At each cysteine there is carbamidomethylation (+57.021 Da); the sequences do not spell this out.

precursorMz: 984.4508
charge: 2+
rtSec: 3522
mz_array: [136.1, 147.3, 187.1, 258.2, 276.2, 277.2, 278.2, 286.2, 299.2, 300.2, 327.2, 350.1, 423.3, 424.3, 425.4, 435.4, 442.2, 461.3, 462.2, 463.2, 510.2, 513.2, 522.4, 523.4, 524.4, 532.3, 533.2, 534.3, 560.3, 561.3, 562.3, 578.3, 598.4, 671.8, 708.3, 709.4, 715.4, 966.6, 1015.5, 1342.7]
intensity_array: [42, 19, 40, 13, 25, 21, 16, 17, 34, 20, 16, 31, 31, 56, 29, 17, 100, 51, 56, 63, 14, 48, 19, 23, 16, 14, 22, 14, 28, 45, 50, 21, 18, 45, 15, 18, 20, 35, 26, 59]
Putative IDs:
1) YYDALPTEGNEHGQAFR | highly likely, 90%
Monoisotopic mass: 1966.8810 Da
Intensity explained: 37%
Backbone bonds with an ion: 7 of 16
Precursor neutral mass: 1966.887 Da
Order not shown by the fragments: P6-E8, G9-E11, G13-R17
Assignments: a2 = 299.2, b2 = 327.2, b3 = 442.2, b4 = 513.2, y5-H2O = 560.3, y5-NH3 = 561.3, y5 = 578.3, a5 = 598.4, y12++ = 671.8, y6 = 715.4, y9 = 1015.5, y12 = 1342.7

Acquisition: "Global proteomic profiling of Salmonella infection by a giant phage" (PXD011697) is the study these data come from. The biological material was derived from Salmonella phage SPN3US. Sample details: material: cells; medium: M9CA medium with glucose. Protease used: trypsin. Acquisition instrument: Orbitrap Fusion Lumos. Fragments were measured at unit resolution, so match them within 0.5 m/z.